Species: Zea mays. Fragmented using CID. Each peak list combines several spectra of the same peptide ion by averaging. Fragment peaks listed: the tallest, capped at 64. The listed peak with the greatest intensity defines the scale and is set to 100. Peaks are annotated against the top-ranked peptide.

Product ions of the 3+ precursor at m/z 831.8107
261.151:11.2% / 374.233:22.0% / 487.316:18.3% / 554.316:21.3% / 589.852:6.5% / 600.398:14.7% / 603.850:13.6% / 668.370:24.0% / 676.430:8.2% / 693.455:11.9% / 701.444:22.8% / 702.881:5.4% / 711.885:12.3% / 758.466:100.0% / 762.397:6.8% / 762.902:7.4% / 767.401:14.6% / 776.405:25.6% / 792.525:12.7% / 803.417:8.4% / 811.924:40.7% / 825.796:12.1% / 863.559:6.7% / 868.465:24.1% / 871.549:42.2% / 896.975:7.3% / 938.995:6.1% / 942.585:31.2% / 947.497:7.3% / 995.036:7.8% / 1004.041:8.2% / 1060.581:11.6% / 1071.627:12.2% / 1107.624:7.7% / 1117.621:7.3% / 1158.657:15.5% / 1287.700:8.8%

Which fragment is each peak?
y2 (261.151), y3 (374.233), y4 (487.316), b10(2+) (554.316), y5 (600.398), b11(2+) (603.850), b12(2+) (668.370), b6-NH3 (676.430), b6 (693.455), y6 (701.444), b13-H2O(2+) (702.881), b13(2+) (711.885), y7 (758.466), b14-H2O(2+) (767.401), b14(2+) (776.405), b7 (792.525), b15-NH3(2+) (803.417), b15(2+) (811.924), prec-H2O(3+) (825.796), b8 (863.559), b16(2+) (868.465), y8 (871.549), b17(2+) (896.975), y9 (942.585), b18(2+) (947.497), b19-H2O(2+) (995.036), b19(2+) (1004.041), b20(2+) (1060.581), y10 (1071.627), b10 (1107.624), y11 (1158.657), y12 (1287.700)

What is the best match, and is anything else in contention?
QKPLLIVAEDVESEALGTLIINK, probability 99%

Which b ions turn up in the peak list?
b6, b7, b8, b10, b11, b12, b13, b14, b15, b16, b17, b18, b19 and b20.

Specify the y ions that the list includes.
y2, y3, y4, y5, y6, y7, y8, y9, y10, y11 and y12.

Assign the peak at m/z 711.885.
mz=711.885; ion=b13(2+); description=the first 13 residues (QKPLLIVAEDVES), charge 2+

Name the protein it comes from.
Chaperonin CPN60-1, mitochondrial (CPN60I, P29185), residues 277 to 299.